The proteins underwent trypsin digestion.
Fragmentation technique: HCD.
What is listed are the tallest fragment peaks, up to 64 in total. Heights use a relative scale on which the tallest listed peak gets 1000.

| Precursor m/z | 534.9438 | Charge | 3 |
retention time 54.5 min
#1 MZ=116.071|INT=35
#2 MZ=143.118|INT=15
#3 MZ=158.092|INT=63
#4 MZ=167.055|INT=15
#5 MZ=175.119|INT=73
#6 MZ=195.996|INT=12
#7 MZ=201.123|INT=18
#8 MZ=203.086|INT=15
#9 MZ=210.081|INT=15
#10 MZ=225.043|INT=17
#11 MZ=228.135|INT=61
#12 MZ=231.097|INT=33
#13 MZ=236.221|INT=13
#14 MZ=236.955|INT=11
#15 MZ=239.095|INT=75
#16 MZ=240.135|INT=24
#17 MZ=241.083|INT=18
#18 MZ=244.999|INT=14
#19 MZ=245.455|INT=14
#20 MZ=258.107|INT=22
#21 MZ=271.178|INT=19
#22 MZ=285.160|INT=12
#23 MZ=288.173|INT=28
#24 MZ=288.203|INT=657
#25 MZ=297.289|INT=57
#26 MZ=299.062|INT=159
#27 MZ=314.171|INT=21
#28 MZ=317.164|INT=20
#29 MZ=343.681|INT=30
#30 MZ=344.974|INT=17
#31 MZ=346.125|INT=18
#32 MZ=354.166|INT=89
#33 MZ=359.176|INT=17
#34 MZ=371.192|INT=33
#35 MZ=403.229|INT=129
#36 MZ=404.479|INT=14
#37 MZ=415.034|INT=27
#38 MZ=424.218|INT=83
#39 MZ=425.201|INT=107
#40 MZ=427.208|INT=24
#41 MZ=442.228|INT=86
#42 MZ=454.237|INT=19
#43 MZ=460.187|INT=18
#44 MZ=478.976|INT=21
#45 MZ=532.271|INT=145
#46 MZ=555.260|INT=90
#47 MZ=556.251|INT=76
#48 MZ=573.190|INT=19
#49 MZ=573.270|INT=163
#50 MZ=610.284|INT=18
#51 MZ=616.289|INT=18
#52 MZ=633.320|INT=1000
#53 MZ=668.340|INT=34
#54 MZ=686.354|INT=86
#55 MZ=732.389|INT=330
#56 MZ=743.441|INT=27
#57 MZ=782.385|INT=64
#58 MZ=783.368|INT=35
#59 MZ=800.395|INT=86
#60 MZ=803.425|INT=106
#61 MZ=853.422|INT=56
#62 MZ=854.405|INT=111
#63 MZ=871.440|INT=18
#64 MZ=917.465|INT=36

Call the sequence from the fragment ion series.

The precursor has m/z 534.9438 and charge 3+, which gives a neutral mass of 1601.810 Da.

y fragments, read from the C-terminus, starting with one water and one proton (19.018):
y1 175.119: +156.101 = R
y2 288.203: +113.084 = L/I
y3 403.229: +115.026 = D
y4 532.271: +129.042 = E
y5 633.320: +101.049 = T
y6 732.389: +99.069 = V
y7 803.425: +71.036 = A
y8 917.465: +114.040 = N
Step from the final y ion to the whole peptide (MH+): 685.35 = an open gap

We read the b series from the N-terminus, starting from a proton (1.007):
b2 258.107: +257.100 = a gap, perhaps A + W, or C(+57.02) + P, or E + Q
b3 371.192: +113.085 = L/I
b4 442.228: +71.036 = A
b5 573.270: +131.042 = M
b6 686.354: +113.084 = L/I
b7 800.395: +114.041 = N
b8 871.440: +71.045 = A

Combined: <gap 257.100>LAMLNAVTEDLR. These steps give only the mass of each gap. L = Leu or Ile.

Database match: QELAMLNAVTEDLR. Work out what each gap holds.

257.100 = QE (calculated 257.101)
Its calculated mass is 1601.808 Da, and the precursor gives 1601.810.

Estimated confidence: confident, 99%
Peak identities: 158.092 y_1-NH3; 175.119 y_1; 201.123 internal VT; 203.086 internal AM; 228.135 internal LN; 231.097 internal TE; 241.083 b_2-NH3; 258.107 b_2; 271.178 y_2-NH3; 288.203 y_2; 314.171 internal ELA; 317.164 y_5(2+); 346.125 internal TED; 354.166 b_3-NH3; 359.176 internal MLN; 371.192 b_3; 403.229 y_3; 424.218 b_4-H2O; 425.201 b_4-NH3; 442.228 b_4; 532.271 y_4; 555.260 b_5-H2O; 573.270 b_5; 616.289 y_5-NH3; 633.320 y_5; 668.340 b_6-H2O; 686.354 b_6; 732.389 y_6; 782.385 b_7-H2O; 783.368 b_7-NH3; 800.395 b_7; 803.425 y_7; 853.422 b_8-H2O; 854.405 b_8-NH3; 871.440 b_8; 917.465 y_8